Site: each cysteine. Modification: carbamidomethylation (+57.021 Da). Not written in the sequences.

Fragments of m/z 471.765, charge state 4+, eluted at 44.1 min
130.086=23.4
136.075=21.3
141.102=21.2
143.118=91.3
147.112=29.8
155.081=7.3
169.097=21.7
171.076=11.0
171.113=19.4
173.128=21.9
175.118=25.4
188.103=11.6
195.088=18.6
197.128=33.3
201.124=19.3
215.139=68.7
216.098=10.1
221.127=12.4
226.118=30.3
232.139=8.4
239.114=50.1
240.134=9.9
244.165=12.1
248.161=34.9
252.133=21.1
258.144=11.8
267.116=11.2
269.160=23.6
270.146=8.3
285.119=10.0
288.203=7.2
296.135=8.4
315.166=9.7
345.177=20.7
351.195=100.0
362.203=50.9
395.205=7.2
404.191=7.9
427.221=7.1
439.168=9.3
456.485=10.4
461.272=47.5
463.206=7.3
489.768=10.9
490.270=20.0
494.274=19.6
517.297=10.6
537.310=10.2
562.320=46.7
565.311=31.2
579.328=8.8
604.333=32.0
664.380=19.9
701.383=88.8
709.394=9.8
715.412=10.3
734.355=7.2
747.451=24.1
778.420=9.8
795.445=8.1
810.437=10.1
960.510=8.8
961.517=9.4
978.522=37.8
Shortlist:
1) GLTHGVVNKPATFTVNTK | 99%
PTMs: none
Theoretical neutral mass: 1883.0265 Da
Bond coverage: 12 of 17
Species: Homo sapiens
Order not shown by the fragments: G1-L2, T3-V6, P10-A11
Explained peaks:
* 130.09 = y1-NH3
* 141.10 = int PA-CO
* 143.12 = a2
* 147.11 = y1
* 169.10 = int PA
* 171.11 = b2
* 173.13 = int TV-CO
* 188.10 = int NT-CO
* 195.09 = int HG
* 197.13 = int LT-H2O
* 201.12 = int TV
* 215.14 = int LT
* 216.10 = int NT
* 239.11 = int TH
* 244.17 = a3
* 248.16 = y2
* 252.13 = int PAT-H2O
* 270.15 = int PAT
* 296.14 = int THG
* 315.17 = int TVN
* 345.18 = y3-NH3
* 362.20 = y3
* 395.21 = int THGV
* 461.27 = y4
* 489.77 = y9(2+)
* 562.32 = y5
* 565.31 = b6
* 579.33 = b12-H2O(2+)
* 664.38 = b7
* 701.38 = y13-NH3(2+)
* 709.39 = y6
* 778.42 = b8
* 810.44 = y7
* 960.51 = y9-H2O
* 961.52 = y9-H2O iso1
* 978.52 = y9

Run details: This sample is of Homo sapiens origin. Sample details: material: saphenous vein tissue; clinical group: varicose vein; extract: 4 M guanidine hydrochloride extract. Peptide fragmentation: HCD.